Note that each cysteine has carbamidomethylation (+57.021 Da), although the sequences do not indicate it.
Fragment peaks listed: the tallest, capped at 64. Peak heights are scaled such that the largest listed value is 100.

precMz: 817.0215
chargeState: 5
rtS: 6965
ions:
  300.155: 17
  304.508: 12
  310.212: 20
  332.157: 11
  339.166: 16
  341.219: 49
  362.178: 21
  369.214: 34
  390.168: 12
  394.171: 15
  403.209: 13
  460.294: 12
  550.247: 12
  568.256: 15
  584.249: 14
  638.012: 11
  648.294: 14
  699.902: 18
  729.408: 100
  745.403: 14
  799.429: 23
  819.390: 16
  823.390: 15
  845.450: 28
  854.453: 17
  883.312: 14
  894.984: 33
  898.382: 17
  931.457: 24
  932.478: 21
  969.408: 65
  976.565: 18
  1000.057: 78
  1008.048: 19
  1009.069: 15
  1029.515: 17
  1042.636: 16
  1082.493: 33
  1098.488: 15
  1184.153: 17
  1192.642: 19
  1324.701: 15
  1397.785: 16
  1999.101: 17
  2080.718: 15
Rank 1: HLEGM[Oxidation]SDQAIM[Oxidation]ELNLPTGIPIVYELDQALKPTKPMR
Chance of being right: 70%
Other contenders: HLEGMSDQAIM[Oxidation]ELNLP[Oxidation]TGIPIVYELDQALKPTKPMR, probability 20%
The fragments leave the site open.
From protein: Phosphoglycerate mutase (JEQ12_008136, A0A835ZX50) | Organism: Ovis aries
Labelled peaks, assuming the first: 300.16 -> int LEG; 310.21 -> int PIV; 341.22 -> int LNL; 362.18 -> b3-H2O; 369.21 -> int LPTG; 390.17 -> int IM[Oxidation]E; 403.21 -> y3; 584.25 -> b5; 729.41 -> y6; 845.45 -> y14 2+; 894.98 -> y15 2+; 1000.06 -> y17 2+; 1098.49 -> b10; 1184.15 -> y21 2+; 1397.79 -> y12; 1999.10 -> y17

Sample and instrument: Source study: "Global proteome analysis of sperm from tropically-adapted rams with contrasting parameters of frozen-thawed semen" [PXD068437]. Taxon: Ovis aries. Recorded for this sample: strain: hair sheep. Proteolytic enzyme: trypsin. Data were collected on Q Exactive Plus.